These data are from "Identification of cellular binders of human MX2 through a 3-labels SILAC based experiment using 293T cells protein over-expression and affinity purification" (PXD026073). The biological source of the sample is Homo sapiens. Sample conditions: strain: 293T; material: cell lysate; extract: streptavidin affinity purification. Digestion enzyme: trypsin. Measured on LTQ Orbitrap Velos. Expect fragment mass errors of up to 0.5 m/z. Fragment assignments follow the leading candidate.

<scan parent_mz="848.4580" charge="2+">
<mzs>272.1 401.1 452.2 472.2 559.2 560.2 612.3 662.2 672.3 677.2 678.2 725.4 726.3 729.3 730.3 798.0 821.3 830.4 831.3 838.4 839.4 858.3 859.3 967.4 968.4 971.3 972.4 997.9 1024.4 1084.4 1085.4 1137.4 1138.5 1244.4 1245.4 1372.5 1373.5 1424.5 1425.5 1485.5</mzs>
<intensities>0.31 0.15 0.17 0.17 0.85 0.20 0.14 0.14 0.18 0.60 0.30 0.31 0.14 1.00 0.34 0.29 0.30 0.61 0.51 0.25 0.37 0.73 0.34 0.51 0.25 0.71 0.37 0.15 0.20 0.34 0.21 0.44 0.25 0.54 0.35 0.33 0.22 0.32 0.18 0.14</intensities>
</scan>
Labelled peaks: 272.1 = y2+, 401.1 = y3+, 472.2 = y4+, 559.2 = y5+, 672.3 = y6+, 729.3 = y7+, 858.3 = y8+, 971.3 = y9+, 1084.4 = y10+, 1244.4 = y11+, 1372.5 = y12+, 1485.5 = y13+, 452.2 = b4+, 612.3 = b5+, 725.4 = b6+, 838.4 = b7+, 967.4 = b8+, 1024.4 = b9+, 1137.4 = b10+, 1424.5 = b13+, 821.3 = b7-NH3+, 839.4 = p-H2O++, 560.2 = y5+ iso1, 726.3 = b6+ iso1, 730.3 = y7+ iso1, 859.3 = y8+ iso1, 968.4 = b8+ iso1, 972.4 = y9+ iso1, 1085.4 = y10+ iso1, 1138.5 = b10+ iso1, 1245.4 = y11+ iso1, 1373.5 = y12+ iso1, 1425.5 = b13+ iso1
Call: PLLQC(+57.02)LIEGLSAEPR - 99%
Modifications: carbamidomethylation on C5
Molecular formula: C74H126N20O23S
Calculated monoisotopic mass: 1694.9025 Da
Explained intensity: 81%
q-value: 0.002
Taxon: Homo sapiens
Precursor neutral mass: 1694.901 Da
Residues the ladder does not order: P1-L2, P14-R15